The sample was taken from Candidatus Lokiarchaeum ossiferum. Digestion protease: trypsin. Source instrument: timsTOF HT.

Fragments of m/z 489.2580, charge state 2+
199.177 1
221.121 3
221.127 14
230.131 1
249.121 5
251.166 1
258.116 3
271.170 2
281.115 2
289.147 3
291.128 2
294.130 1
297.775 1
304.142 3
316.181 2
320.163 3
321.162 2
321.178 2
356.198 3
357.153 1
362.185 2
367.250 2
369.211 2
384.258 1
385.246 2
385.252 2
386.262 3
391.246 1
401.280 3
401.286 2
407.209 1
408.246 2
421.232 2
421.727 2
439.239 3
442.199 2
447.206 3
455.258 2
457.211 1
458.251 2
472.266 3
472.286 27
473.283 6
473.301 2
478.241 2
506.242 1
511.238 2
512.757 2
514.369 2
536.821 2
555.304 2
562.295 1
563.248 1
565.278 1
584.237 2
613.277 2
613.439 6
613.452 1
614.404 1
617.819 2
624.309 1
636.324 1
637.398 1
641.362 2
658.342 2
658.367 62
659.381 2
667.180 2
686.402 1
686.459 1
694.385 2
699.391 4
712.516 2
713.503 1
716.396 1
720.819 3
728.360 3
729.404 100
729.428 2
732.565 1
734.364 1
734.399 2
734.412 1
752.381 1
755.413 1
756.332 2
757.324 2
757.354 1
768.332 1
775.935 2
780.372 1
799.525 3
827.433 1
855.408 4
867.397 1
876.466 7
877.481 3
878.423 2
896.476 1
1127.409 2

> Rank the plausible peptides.
1) TFAWSPLR [90%]

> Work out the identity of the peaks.
221.127 a2+, 249.121 b2+, 320.163 b3+, 321.178 y5-NH3++, 356.198 y6-H2O++, 385.252 y3+, 455.258 y4-NH3+, 472.286 y4+, 478.241 a4+, 506.242 b4+, 658.367 y5+, 729.404 y6+, 876.466 y7+
Probably mixed in: RHPDYSVVLLLR (3+, m/z 489.95): 401.286 y3+, 514.369 y4+, 613.439 y5+, 855.408 b7+